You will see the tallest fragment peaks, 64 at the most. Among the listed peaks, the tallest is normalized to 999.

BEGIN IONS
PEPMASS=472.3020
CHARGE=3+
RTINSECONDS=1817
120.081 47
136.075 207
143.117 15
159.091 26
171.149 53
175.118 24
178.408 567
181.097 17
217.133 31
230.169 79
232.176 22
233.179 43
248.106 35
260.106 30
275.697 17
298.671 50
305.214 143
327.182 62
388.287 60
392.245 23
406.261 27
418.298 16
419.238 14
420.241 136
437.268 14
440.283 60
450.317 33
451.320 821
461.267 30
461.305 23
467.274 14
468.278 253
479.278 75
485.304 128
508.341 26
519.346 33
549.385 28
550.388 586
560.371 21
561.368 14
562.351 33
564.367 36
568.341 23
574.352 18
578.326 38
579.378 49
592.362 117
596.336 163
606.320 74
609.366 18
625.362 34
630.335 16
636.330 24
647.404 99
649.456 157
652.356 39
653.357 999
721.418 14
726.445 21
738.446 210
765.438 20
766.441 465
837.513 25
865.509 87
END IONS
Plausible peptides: {"[TMTpro]-YQGLVVK[TMTpro]": 0.99}
Elemental formula: C54[13C]14H113N11[15N]4O16
Theoretical neutral mass: 1413.8841 Da
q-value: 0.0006
Order taken from the database: none
Labelled peaks: y1 = 451.320, y2 = 550.388, y2++ = 275.697, y3 = 649.456, b1 = 468.278, b2 = 596.336, b3 = 653.357, b4 = 766.441, b5 = 865.509, b2-H2O = 578.326, b3-NH3 = 636.330, a1 = 440.283, a2 = 568.341, a3 = 625.362, a4 = 738.446, a5 = 837.513, imm. Y = 136.075, tag ion = 305.214

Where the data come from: Sample origin: Homo sapiens. Digestion of the proteins employed trypsin. Instrument = Orbitrap Fusion Lumos; fragmentation = HCD.